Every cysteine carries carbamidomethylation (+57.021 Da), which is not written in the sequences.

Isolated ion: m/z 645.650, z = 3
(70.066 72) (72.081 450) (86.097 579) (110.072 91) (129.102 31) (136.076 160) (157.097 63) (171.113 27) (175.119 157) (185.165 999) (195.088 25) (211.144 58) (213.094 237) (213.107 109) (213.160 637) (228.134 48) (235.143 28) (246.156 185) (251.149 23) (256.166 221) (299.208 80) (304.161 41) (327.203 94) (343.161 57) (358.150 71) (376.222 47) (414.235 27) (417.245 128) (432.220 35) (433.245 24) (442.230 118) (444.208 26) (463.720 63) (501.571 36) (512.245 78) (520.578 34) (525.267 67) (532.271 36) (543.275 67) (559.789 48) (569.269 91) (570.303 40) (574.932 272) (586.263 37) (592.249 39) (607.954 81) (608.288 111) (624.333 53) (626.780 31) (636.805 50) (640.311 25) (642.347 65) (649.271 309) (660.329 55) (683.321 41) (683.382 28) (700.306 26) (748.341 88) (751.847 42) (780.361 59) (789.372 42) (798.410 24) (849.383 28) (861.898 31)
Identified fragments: y(1) (175.119) | y(2) (304.161) | y(3) (417.245) | y(4) (532.271) | y(5) (660.329) | y(6) (789.372) | y(7)++ (463.720) | y(8)++ (512.245) | y(9)++ (569.269) | y(10)++ (626.780) | y(11)++ (683.321) | y(12)++ (751.847) | y(13)++ (780.361) | y(13)+++ (520.578) | y(14)++ (861.898) | y(14)+++ (574.932) | y(15)+++ (607.954) | b(2) (213.160) | b(3) (376.222) | b(4) (433.245) | b(5) (570.303) | b(6) (683.382) | b(7) (798.410) | a(2) (185.165) | internal GH (195.088) | internal HL (251.149) | internal LDN (343.161) | internal YGH (358.150) | imm P (70.066) | imm V (72.081) | imm L/I (86.097) | imm H (110.072) | imm Y (136.076) | y(15)+++ iso1 (608.288)
Match: IVYGHLDNPHEQDIER (99%)
Chemical formula: C84H127N25O28
Calculated monoisotopic mass: 1933.9282 Da
Matched intensity: 67%
Bonds covered: 15 of 15
Protein match: Aconitate hydratase, mitochondrial (CNAG_01137, J9VL89)
Protein positions: 74-89
Species: Cryptococcus neoformans
Observed mass: 1933.928 Da
Looks chimeric with: VGVADTVGCADAR/2 at m/z 645.81, with b(2) (157.097) | y(2) (246.156) | b(3) (256.166) | b(4) (327.203) | y(4) (432.220) | b(5) (442.230) | b(6) (543.275) | y(5) (592.249) | b(7) (642.347) | y(6) (649.271) | y(7) (748.341) | y(8) (849.383)

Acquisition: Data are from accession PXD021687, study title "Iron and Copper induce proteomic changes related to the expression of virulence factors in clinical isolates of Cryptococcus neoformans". This sample is of Cryptococcus neoformans VNI origin. Sample details: strain: clinical isolate 2807 (VNI); material: cytoplasmic protein extract of yeast cells; medium: minimal medium. Enzyme: trypsin. The measurements were made on Q Exactive HF.